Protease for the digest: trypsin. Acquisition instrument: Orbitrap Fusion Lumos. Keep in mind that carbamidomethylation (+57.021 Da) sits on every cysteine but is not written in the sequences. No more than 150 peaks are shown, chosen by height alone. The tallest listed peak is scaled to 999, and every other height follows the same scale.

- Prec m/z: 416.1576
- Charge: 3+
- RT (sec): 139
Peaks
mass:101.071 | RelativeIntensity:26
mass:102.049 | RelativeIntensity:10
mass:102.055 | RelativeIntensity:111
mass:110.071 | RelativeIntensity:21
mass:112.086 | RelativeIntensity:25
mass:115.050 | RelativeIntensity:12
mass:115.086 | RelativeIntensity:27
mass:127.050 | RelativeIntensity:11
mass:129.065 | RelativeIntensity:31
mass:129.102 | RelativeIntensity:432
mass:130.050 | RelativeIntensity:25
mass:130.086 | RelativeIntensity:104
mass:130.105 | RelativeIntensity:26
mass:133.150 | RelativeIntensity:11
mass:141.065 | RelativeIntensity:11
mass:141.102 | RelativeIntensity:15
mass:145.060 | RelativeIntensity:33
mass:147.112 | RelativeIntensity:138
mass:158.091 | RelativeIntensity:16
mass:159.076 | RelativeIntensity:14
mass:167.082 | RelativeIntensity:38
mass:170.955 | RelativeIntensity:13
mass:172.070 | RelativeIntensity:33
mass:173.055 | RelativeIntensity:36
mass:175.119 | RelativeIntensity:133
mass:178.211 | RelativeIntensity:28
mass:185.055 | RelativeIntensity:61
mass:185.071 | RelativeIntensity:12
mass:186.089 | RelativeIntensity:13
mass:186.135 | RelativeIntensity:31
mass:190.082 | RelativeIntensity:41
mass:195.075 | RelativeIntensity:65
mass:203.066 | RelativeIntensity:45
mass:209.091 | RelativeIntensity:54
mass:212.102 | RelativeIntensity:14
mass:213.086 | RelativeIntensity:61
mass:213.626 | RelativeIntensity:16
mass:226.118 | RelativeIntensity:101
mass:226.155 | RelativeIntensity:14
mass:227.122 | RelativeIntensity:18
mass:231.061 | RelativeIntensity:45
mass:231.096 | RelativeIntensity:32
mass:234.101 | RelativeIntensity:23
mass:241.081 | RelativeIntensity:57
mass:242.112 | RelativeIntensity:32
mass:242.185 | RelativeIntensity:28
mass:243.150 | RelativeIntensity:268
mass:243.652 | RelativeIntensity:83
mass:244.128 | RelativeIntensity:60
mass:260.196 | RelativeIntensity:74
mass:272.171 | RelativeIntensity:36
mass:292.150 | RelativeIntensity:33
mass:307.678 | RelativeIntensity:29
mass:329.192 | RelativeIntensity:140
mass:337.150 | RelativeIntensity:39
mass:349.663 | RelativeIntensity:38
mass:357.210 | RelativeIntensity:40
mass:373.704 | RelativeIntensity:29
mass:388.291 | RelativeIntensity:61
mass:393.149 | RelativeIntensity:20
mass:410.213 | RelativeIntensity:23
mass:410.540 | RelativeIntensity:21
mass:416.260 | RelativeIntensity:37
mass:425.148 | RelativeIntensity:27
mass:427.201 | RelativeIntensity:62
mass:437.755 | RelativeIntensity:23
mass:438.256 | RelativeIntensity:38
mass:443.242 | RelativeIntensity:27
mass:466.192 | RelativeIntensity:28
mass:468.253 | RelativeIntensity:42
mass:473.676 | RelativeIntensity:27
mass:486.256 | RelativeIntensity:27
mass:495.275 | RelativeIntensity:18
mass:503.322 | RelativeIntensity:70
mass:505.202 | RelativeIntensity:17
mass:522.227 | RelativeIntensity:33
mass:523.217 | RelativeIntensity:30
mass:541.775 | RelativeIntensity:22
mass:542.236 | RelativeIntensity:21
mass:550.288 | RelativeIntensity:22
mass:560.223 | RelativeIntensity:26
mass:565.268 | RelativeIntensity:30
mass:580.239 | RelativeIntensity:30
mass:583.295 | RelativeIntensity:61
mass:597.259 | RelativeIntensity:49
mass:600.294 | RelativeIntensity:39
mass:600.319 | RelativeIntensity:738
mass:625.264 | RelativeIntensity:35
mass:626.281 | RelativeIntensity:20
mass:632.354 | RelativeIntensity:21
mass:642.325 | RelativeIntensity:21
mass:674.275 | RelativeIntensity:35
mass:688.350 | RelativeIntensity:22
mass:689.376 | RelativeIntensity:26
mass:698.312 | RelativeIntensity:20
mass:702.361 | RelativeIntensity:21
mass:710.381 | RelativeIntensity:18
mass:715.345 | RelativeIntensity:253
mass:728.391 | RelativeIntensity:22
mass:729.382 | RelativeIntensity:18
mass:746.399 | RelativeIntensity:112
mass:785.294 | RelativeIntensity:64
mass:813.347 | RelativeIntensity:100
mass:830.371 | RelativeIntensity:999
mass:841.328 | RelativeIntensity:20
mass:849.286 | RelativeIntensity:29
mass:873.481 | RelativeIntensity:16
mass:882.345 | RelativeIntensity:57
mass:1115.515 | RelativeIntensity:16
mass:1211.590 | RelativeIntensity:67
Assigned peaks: immonium Q (101.071), immonium H (110.071), immonium R-NH3 (112.086), a2 (145.060), y1-NH3 (158.091), b2 (173.055), y1 (175.119), y6-CH4SO^2 (393.149), y6^2 (425.148), y3 (427.201), y7^2 (473.676), y4 (542.236), y5-CH4SO (625.264), y6-CH4SO (785.294), y6 (849.286), y7-CH4SO (882.345)
Call: DGQPCM[+15.9949]DHDR, fairly confident
Mods: oxidation on M6
Molecular formula: C46H71N17O20S2
Calculated mass: 1245.4503 Da
Mass error: +0.6 ppm
Intensity explained: 9%
Bonds covered: 6 of 9
Observed mass: 1245.451 Da
Another precursor seems to contribute: EENKGGEDKLK/3 at m/z 416.21, with y1 (147.112), y2 (260.196), y3 (388.291), y5 (632.354), y6 (689.376), y7 (746.399)